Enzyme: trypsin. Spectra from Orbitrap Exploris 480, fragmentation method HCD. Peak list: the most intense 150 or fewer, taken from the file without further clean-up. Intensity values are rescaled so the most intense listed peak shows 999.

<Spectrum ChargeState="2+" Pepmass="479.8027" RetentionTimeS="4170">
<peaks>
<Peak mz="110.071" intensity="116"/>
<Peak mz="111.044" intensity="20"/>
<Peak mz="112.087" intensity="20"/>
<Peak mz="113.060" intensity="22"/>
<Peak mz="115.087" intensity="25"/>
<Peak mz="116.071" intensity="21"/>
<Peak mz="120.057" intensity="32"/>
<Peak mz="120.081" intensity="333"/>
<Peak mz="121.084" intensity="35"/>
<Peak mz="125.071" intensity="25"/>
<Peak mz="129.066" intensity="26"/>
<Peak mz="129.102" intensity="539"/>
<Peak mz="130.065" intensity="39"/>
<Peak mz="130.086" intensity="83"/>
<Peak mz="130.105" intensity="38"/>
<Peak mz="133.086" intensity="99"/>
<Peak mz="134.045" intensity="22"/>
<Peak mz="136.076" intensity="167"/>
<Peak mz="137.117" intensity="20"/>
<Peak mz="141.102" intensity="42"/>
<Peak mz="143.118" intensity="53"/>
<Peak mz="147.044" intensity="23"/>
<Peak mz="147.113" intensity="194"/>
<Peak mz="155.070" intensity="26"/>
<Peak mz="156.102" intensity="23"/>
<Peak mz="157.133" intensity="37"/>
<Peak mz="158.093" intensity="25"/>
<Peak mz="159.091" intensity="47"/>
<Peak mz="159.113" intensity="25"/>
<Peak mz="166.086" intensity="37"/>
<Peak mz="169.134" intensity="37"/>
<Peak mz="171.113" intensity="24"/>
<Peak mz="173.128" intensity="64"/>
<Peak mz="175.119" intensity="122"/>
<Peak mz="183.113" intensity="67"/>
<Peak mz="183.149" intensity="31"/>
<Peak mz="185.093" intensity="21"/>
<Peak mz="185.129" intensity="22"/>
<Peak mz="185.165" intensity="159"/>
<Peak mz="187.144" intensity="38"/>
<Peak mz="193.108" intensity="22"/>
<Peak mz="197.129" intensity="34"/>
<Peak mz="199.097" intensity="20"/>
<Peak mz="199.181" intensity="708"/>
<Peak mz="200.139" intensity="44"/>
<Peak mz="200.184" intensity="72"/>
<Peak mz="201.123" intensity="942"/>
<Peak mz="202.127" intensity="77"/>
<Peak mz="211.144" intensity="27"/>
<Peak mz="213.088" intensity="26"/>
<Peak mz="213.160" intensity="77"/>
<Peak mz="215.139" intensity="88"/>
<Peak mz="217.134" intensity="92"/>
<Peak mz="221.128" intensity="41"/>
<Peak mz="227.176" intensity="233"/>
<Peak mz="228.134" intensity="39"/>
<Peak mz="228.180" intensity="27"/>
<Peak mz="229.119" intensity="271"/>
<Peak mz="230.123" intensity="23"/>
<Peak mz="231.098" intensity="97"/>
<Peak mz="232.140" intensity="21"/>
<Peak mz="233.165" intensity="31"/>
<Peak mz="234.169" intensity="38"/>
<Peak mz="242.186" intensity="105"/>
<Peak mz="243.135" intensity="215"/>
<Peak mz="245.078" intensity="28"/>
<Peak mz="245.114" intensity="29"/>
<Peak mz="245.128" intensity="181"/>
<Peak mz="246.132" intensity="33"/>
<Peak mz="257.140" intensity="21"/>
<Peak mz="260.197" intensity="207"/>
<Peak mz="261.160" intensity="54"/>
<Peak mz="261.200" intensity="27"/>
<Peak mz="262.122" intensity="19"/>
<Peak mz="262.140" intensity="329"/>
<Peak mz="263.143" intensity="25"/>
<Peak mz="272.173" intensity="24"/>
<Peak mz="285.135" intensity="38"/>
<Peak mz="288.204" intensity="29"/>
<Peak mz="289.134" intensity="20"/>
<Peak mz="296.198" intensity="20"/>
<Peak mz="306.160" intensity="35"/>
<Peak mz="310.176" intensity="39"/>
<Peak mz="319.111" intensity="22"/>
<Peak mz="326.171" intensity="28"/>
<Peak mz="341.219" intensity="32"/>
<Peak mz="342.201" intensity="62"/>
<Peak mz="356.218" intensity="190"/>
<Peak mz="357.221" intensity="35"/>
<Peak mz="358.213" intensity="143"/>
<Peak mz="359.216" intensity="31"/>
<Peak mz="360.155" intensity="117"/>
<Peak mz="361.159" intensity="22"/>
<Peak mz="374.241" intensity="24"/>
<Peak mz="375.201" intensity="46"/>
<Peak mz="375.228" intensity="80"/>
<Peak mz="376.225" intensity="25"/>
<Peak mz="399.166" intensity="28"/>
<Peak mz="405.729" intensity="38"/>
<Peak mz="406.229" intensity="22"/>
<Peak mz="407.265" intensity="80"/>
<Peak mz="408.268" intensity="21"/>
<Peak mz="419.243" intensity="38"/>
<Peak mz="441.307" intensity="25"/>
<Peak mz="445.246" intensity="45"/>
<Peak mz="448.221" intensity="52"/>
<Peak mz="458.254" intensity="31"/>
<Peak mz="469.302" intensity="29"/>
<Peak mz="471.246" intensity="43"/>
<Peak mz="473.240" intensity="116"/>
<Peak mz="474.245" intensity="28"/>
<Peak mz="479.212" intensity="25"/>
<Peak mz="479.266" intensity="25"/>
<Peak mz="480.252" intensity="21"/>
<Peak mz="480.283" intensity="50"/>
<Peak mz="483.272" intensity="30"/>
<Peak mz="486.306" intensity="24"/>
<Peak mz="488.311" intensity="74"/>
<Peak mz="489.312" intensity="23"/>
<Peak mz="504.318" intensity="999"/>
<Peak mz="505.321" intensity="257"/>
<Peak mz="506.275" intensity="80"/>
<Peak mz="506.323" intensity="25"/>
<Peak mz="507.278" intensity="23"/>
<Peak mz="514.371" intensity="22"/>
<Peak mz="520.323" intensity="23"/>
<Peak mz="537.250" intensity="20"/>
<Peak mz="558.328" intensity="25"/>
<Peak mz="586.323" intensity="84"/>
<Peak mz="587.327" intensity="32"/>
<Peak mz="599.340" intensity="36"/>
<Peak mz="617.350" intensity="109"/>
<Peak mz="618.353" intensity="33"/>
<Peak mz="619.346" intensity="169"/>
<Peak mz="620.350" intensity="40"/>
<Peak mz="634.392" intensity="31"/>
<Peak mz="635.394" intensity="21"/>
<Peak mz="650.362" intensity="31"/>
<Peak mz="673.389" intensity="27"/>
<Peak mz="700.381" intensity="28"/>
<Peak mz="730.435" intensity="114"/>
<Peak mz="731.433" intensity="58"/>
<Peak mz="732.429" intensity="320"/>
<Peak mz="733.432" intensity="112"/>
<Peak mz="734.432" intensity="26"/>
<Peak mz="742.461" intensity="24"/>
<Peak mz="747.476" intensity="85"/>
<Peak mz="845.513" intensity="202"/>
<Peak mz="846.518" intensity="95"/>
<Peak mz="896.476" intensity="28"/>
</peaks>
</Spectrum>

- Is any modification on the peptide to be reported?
  Negative.

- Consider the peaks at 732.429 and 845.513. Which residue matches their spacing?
  A difference of 113.084 is observed; it matches leucine or isoleucine (L/I), residue mass 113.084.

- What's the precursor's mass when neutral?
  957.591 Da, i.e. (m/z − 1.00728) × 2.

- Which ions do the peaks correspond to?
  147.11	y1
260.20	y2
407.27	y3
504.32	y4
619.35	y5
310.18	y5 2+
732.43	y6
845.51	y7
227.18	b2
129.10	y1-H2O
130.09	y1-NH3
242.19	y2-H2O
486.31	y4-H2O
199.18	a2
326.17	internal IDP
342.20	internal LID
358.21	internal PFL
360.16	internal DPF
473.24	internal IDPF
120.08	imm. F
121.08	imm. F isotope
130.11	y1-H2O isotope
200.18	a2 isotope
228.18	b2 isotope
261.20	y2 isotope
359.22	internal PFL isotope
361.16	internal DPF isotope
408.27	y3 isotope
474.25	internal IDPF isotope
505.32	y4 isotope
506.32	y4 2nd isotope
620.35	y5 isotope
733.43	y6 isotope
734.43	y6 2nd isotope
846.52	y7 isotope

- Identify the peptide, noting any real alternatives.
  ILIDPFLK 99%

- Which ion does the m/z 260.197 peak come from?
  m/z 260.197 is y2: the last 2 residues (LK), charge 1+.

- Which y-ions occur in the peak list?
  y1, y2, y3, y4, y5, y6 and y7.